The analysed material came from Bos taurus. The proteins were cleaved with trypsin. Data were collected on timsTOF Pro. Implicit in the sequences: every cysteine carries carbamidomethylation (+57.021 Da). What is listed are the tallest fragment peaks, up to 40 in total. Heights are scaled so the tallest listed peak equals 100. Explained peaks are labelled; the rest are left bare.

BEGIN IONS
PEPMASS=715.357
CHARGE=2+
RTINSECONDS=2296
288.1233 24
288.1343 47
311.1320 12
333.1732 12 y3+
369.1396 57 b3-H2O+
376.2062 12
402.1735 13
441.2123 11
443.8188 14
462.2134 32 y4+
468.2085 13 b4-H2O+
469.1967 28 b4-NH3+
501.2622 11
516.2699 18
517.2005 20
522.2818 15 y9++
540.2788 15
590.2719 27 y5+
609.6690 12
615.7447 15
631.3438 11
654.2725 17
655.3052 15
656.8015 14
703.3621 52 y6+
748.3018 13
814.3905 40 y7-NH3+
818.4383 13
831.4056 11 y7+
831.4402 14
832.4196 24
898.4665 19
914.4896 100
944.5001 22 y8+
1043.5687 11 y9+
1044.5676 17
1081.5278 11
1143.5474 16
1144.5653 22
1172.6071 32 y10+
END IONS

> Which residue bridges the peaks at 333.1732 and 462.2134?
The separation is 129.0402, consistent with glutamate (E) at residue mass 129.0426.

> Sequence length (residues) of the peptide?
12 amino acid residues.

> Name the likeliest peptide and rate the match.
EQEVLQLQEDAK
Reliability: confident, 99%

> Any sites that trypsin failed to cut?
The peptide contains none.

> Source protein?
Small ribosomal subunit protein mS26 (MRPS26, Q3SZ86), residues 154 to 165.

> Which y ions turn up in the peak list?
y3, y4, y5, y6, y7, y8, y9 and y10.

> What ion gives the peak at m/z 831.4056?
The signal at m/z 831.4056 corresponds to y7+, namely the last 7 residues (QLQEDAK), charge 1+.